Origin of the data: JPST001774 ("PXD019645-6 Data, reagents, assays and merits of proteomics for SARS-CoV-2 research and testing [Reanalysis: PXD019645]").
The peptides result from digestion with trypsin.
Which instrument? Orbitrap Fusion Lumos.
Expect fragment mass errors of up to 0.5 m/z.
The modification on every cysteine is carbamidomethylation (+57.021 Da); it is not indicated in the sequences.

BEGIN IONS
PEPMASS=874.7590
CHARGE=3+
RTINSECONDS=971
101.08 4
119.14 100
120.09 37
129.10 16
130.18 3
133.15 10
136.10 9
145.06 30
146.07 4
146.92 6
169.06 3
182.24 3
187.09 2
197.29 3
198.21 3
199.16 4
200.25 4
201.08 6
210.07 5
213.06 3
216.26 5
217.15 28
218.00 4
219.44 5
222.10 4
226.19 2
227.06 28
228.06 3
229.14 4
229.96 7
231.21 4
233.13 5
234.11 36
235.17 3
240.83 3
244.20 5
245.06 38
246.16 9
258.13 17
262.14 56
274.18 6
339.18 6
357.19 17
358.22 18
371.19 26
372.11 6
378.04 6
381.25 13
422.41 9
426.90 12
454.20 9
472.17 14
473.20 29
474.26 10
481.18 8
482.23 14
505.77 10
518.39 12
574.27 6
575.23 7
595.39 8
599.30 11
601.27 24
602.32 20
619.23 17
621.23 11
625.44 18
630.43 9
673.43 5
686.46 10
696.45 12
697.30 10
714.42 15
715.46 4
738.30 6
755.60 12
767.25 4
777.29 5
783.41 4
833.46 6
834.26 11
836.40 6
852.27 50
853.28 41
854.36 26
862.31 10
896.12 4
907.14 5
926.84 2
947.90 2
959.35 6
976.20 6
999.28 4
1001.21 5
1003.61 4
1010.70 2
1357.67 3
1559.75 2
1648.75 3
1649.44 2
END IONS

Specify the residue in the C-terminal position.
The residue is lysine (K).

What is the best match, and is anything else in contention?
TCPFLDKIYQEDIFPCLTFSK - 99%

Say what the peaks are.
y2: 234.11
y3: 381.25
y4: 482.23
y5: 595.39
y7: 852.27
y7(2+): 426.90
y15(3+): 630.43
b2: 262.14
b5: 619.23
b7: 862.31
y1-H2O: 129.10
y2-NH3: 217.15
y6-NH3: 738.30
b5-H2O: 601.27
y18(3+) or b12(2+): 755.60
F immonium: 120.09
Y immonium: 136.10

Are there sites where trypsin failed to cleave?
The chain stayed uncut after K7, which makes 1.

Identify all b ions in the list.
b2, b5 and b7.

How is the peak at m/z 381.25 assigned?
The ion observed at m/z 381.25 is y3. It represents the last 3 residues (FSK), charge 1+.

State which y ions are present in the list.
y2, y3, y4, y5, y7 and y15.